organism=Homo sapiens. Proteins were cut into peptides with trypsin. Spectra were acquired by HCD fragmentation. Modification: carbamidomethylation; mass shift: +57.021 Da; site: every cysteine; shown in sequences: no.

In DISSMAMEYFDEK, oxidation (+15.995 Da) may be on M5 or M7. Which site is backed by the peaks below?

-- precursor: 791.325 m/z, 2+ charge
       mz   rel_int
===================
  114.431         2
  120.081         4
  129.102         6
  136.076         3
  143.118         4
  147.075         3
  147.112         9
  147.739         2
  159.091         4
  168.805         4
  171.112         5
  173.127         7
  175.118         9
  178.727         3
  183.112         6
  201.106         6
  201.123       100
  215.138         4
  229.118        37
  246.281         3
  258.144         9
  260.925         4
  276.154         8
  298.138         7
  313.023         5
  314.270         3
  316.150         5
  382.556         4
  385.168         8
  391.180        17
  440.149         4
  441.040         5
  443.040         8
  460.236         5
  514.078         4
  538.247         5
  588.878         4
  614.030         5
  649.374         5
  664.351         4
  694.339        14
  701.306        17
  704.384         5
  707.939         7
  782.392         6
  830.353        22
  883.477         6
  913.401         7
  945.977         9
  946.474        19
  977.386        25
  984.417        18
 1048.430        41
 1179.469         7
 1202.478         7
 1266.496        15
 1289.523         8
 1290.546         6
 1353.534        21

DISSMAM[Oxidation]EYFDEK, modified at M7. The site that agrees with y7 at 977.386 and y8 at 1048.430 is M7 and not M5.

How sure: 99%
Peaks accounted for: 201.123 [a2]; 1048.430 [y8]; 229.118 [b2]; 977.386 [y7]; 830.353 [y6]; 1353.534 [y11]; 701.306 [y5]; 391.180 [y3]; 1266.496 [y10]; 258.144 [y2-H2O]; 147.112 [y1]; 1289.523 [y11-CH4SO]; 385.168 [b4-H2O]; 276.154 [y2]; 1179.469 [y9]; 298.138 [b3-H2O]; 129.102 [y1-H2O]; 538.247 [y4]; 316.150 [b3]; 120.081 [immonium F]; 440.149 [M[Oxidation]EY internal]; 136.076 [immonium Y]